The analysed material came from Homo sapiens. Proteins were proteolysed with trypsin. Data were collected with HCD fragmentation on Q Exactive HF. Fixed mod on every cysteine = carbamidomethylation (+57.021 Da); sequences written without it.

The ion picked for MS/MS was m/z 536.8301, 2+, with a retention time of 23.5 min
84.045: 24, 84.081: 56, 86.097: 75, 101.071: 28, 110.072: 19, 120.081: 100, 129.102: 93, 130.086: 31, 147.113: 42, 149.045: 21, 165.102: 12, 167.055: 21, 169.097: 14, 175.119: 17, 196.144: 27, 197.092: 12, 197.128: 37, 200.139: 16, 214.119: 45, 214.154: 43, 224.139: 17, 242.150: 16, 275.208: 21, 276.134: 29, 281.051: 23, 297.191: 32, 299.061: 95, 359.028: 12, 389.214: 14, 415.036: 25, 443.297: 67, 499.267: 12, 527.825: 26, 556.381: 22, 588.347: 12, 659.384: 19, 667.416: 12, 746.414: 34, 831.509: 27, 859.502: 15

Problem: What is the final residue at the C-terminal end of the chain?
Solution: Lysine (K).

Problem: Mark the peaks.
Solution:
mz,ion
147.11,y1+
275.21,y2+
443.30,y4+
556.38,y5+
831.51,y7+
242.15,b2+
389.21,b3+
129.10,y1-H2O+
130.09,y1-NH3+
667.42,y6-NH3+
224.14,b2-H2O+
499.27,b4-H2O+
101.07,a1+
214.15,a2+
527.83,prec-H2O++
169.10,internal PA
200.14,internal AK
276.13,internal FQ
297.19,internal PAK
84.05,Q-NH3 immonium
84.08,K-NH3 immonium
86.10,L/I immonium
120.08,F immonium

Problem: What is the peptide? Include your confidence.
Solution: {"QLFQLPAKK": "99%"}